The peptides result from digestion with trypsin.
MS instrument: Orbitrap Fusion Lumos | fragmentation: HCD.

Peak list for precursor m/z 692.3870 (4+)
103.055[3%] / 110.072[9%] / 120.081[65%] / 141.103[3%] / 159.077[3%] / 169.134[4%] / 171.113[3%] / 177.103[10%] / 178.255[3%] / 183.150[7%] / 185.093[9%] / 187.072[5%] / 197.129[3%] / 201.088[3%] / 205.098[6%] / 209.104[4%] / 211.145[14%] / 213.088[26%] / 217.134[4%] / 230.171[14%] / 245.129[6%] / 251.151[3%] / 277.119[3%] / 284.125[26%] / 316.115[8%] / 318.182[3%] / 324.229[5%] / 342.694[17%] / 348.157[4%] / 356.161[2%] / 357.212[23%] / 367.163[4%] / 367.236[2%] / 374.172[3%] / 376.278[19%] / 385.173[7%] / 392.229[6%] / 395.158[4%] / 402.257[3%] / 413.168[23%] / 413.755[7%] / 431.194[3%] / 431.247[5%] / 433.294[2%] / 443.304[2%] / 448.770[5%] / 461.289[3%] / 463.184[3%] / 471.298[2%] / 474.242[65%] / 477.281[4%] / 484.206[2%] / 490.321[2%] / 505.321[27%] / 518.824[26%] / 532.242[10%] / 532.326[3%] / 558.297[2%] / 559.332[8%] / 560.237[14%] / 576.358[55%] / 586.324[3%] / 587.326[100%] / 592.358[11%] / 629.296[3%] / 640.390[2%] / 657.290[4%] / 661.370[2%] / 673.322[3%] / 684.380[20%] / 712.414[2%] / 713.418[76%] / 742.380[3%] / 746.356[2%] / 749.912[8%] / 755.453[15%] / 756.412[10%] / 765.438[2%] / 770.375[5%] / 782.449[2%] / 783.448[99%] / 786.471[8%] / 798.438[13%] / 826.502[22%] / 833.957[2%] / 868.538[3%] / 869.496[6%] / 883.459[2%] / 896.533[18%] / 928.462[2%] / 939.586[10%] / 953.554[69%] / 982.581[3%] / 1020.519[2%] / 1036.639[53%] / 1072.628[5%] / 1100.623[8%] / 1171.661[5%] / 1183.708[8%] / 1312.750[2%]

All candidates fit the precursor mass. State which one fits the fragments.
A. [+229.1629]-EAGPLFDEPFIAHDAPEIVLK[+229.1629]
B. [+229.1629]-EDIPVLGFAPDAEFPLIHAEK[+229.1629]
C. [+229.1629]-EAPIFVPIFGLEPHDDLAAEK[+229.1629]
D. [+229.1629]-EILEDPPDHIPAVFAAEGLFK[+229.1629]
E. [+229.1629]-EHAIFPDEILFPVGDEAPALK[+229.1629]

Option: B; peptide: [+229.1629]-EDIPVLGFAPDAEFPLIHAEK[+229.1629].

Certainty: almost certain
Annotation:
y(1)	376.278
y(2)	505.321
y(3)	576.358
y(4)	713.418
y(4) 2+	357.212
y(5)	826.502
y(5) 2+	413.755
y(6)	939.586
y(7)	1036.639
y(7) 2+	518.824
y(8)	1183.708
y(8) 2+	592.358
y(9)	1312.750
y(11) 2+	749.912
y(12) 2+	798.438
y(13) 2+	833.957
b(2)	474.242
b(3)	587.326
b(4)	684.380
b(5)	783.448
b(6)	896.533
b(7)	953.554
b(8)	1100.623
b(9)	1171.661
y(6)-H2O 2+	461.289
b(5)-H2O	765.438
a(3)	559.332
a(5)	755.453
a(6)	868.538
a(8)	1072.628
internal-DA-CO	159.077
internal-PV-CO	169.134
internal-LG	171.113
internal-GF-CO	177.103
internal-IP-CO	183.150
internal-PD-CO	185.093
internal-DA	187.072
internal-PV	197.129
internal-AE	201.088
internal-GF	205.098
internal-HA	209.104
internal-IP	211.145
internal-PD	213.088
internal-FP-CO	217.134
internal-FP	245.129
internal-IH	251.151
internal-EF	277.119
internal-APD	284.125
internal-DAE	316.115
internal-LGF	318.182
internal-PLI	324.229
internal-AEF	348.157
internal-EFP-H2O	356.161
internal-PVLG	367.236
internal-EFP	374.172
internal-PDAE	413.168
internal-FAPD	431.194
internal-DAEF	463.184
internal-FPLI	471.298
internal-PLIHA	532.326
internal-PDAEF	560.237
internal-PDAEFP	657.290
internal-PLIHAE	661.370
imm H	110.072
imm F	120.081
intact tag	230.171